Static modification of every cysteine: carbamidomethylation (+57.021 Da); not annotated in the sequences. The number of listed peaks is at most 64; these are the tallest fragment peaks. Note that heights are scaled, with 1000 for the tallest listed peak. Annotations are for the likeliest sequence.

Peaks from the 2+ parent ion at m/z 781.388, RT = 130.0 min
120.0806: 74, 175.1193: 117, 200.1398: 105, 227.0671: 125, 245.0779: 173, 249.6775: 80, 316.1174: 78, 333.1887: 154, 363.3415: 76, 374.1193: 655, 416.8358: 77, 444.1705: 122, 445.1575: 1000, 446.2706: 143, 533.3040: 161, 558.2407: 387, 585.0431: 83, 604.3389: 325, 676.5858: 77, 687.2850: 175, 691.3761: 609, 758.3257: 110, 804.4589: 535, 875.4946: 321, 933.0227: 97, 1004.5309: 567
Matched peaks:
m/z 691.3761: y7
m/z 1004.5309: y10
m/z 804.4589: y8
m/z 558.2407: b5
m/z 604.3389: y6
m/z 875.4946: y9
m/z 687.2850: b6
m/z 533.3040: y5
m/z 333.1887: y3
m/z 446.2706: y4
m/z 175.1193: y1
m/z 758.3257: b7
Potential peptides:
#1 (carb)-SDQALEALSASLGTR (confidence 90%)
Modifications: carbamylation on the N-terminus
Calculated mass: 1560.7744 Da
Intensity explained: 56%
Source protein: Calpastatin (CAST, P20810)
Measured neutral mass: 1560.761 Da

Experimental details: Organism: Homo sapiens. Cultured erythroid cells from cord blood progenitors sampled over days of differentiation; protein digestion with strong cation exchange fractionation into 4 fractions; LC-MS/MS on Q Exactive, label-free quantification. Sample details: material: cord blood-derived erythroid cells; fraction: SCX fraction 1; method: Q Exactive, label-free. The fragmentation method was HCD.